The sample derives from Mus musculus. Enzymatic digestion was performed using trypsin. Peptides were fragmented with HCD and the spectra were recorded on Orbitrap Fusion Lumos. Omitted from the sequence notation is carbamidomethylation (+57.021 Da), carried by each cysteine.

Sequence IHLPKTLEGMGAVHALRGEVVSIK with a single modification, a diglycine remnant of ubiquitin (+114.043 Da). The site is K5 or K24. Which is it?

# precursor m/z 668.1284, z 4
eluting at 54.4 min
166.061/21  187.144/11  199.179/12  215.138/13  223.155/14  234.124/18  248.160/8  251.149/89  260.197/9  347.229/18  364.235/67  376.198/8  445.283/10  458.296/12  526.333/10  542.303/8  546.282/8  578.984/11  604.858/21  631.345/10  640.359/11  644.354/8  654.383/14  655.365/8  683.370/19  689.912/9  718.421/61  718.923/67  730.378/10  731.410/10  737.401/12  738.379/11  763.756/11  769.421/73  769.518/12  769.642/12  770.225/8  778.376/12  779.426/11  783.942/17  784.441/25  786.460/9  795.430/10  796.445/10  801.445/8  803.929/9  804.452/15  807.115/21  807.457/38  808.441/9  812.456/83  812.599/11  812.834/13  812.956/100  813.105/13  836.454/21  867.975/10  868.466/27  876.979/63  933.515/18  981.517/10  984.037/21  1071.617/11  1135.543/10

The assignment to K5 agrees with y14^2+ at 718.421, y16^2+ at 812.456 and y17^2+ at 876.979, while the assignment to K24 does not. The modified site is K5, giving IHLPK[+114.0429]TLEGMGAVHALRGEVVSIK.

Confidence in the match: 99%
Ion assignments: 215.138 y4-17^2+, 223.155 a2, 251.149 b2, 260.197 y2, 347.229 y3, 364.235 b3, 604.858 y11^2+, 654.383 y12^2+, 683.370 PK[+114.0429]TLE internal, 689.912 y13^2+, 718.421 y14^2+, 718.923 y14^2+ iso1, 769.421 y21^3+, 783.942 y15^2+, 784.441 y15^2+ iso1, 786.460 b6-18, 803.929 y16-17^2+, 807.115 y22^3+, 812.456 y16^2+, 812.956 y16^2+ iso1, 867.975 y17-18^2+, 868.466 y17-17^2+, 876.979 y17^2+, 933.515 y18^2+, 984.037 y19^2+